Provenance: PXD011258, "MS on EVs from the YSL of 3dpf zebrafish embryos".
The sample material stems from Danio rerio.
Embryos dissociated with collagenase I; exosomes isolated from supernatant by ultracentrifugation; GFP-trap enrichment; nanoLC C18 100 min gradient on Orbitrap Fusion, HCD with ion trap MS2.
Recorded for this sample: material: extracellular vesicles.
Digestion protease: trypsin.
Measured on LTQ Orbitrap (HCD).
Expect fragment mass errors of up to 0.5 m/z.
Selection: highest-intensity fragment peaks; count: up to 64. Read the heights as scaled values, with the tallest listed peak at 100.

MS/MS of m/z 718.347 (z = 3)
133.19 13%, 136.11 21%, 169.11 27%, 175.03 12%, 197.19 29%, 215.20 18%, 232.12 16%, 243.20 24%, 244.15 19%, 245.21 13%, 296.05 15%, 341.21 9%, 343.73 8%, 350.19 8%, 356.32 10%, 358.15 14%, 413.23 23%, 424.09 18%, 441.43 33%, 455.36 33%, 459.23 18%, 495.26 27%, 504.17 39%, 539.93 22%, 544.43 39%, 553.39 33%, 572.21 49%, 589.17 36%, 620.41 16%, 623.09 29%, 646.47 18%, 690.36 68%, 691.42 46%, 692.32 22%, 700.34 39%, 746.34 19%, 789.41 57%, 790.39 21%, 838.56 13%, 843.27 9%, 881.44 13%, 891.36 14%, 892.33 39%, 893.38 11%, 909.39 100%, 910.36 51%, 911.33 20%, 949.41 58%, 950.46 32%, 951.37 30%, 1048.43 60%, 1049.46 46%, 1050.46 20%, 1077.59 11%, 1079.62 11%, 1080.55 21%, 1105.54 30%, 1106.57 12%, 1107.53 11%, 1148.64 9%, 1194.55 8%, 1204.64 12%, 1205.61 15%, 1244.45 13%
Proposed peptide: QSAHPPAGYPVVC[Carbamidomethyl]VTAC[Carbamidomethyl]NPK
Probability: 0.99
Mods: carbamidomethylation on C13 and carbamidomethylation on C17
Elemental formula: C93H145N27O28S2
Calculated mass: 2152.0194 Da
Protein match: FRAS1-related extracellular matrix protein 2a isoform X1 (frem2a, A0ACD6B5C5)
Protein positions: 2335-2354
Neutral mass: 2152.019 Da
Order not fixed by the main ion series: Q1-H4, P5-G8, P10-V11, A16-C17, P19-K20
Fragment ions: imm Y 136.11; y2 244.15; y3-NH3 341.21; y3 358.15; b4 424.09; b9++ 455.36; b10++ or b5-NH3 504.17; b11-H2O++ 544.43; b11++ 553.39; y5-NH3 572.21; y5 589.17; y11++ or y17+++ 623.09; y6 690.36; b8 746.34; y7 789.41; y7 isotope 790.39; a9 881.44; b9-H2O 891.36; b9 909.39; b9 isotope 910.36; y8 949.41; y8 isotope 950.46; y9 1048.43; y9 isotope 1049.46; b11 1105.54; b11 isotope 1106.57; b12 1204.64